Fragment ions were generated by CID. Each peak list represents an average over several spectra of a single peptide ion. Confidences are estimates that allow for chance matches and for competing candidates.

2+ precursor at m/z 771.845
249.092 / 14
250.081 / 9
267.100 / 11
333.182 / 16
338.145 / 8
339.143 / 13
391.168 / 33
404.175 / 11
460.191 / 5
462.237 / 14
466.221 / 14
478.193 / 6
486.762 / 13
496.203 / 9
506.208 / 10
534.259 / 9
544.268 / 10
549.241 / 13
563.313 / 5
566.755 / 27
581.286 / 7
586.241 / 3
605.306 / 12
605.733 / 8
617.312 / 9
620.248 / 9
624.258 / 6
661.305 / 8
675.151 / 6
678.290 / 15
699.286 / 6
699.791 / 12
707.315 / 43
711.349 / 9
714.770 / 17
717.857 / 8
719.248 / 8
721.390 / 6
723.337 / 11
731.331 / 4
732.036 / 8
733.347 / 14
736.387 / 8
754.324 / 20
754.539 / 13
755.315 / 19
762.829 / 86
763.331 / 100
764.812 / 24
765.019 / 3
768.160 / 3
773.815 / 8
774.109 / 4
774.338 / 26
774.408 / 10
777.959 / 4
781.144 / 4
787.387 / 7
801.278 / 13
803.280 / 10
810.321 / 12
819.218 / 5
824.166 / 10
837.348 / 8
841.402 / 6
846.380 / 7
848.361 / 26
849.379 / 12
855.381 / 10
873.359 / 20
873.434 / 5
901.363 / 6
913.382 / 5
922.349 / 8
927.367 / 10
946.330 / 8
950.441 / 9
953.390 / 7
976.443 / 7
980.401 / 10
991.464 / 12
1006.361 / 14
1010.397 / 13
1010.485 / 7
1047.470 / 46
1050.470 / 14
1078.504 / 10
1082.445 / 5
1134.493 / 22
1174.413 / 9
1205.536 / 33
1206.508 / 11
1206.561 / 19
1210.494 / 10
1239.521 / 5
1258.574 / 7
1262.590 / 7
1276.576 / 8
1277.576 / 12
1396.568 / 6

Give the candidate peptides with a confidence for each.
EHAASAQDEAAEWK (99%)

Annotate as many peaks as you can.
763.331 parent-17^2
762.829 parent-18^2
1047.470 y9
707.315 y13^2
1205.536 y11
391.168 b4-18
848.361 y7
1134.493 y10
333.182 y2
678.290 b7-17
462.237 y3
249.092 b2-18
733.347 y6
549.241 b6-18
1010.397 b10
339.143 b7-18^2
1277.576 y12 M+1
810.321 b8
267.100 b2
1210.494 b12
496.203 b5
605.733 b12^2
922.349 b9-17
1276.576 y12
338.145 b3
1258.574 y12-18
976.443 y8
478.193 b5-18
1396.568 b13

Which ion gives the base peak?
The signal at m/z 763.331 corresponds to parent-17^2, namely the whole peptide after loss of ammonia.

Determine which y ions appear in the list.
y2, y3, y6, y7, y8, y9, y10, y11, y12 and y13.

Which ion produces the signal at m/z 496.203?
The signal at m/z 496.203 corresponds to b5, namely the first 5 residues (EHAAS), charge 1+.